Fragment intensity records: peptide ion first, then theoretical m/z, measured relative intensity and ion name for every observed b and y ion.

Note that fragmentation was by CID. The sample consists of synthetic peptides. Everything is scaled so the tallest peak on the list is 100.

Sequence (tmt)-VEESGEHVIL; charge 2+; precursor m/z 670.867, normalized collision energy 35
499.24 80 b7++
548.78 100 b8++
587.32 2 b3
605.32 64 b9++
860.42 10 b6
997.48 3 b7
1096.55 1 b8

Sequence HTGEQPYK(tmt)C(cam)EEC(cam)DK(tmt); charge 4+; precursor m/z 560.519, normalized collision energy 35
239.11 1 b2
246.15 3 y2++
277.12 9 b5++
296.14 2 b3
326.17 32 y3++
376.28 40 y1
390.69 20 y4++
407.18 20 b7++
425.18 8 b4
444.22 7 b9+++
455.21 5 y5++
476.24 4 y7+++
487.23 17 b10+++
491.30 51 y2
530.25 70 b11+++
535.23 41 y6++
553.24 33 b5
583.59 49 b12+++
585.81 100 b8++
605.63 5 y10+++
621.93 16 b13+++
648.65 6 y11+++
650.29 4 b6
651.33 59 y3
665.82 31 b9++
667.65 5 y12+++
701.34 1 y13+++
713.86 55 y7++
730.35 33 b10++
780.38 19 y4
794.87 52 b11++
813.35 3 b7
843.92 20 y9++
874.88 6 b12++
907.94 2 y10++
909.42 5 y5
1051.50 1 y13++
1069.45 3 y6

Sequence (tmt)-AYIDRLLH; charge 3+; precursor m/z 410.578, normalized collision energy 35
156.08 15 y1
269.68 8 y4++
382.24 1 y3
383.73 3 y6++
424.75 11 b5++
464.27 5 b2
465.26 2 y7++
481.29 15 b6++
537.83 5 b7++
538.35 100 y4
577.35 1 b3
653.37 2 y5
692.38 6 b4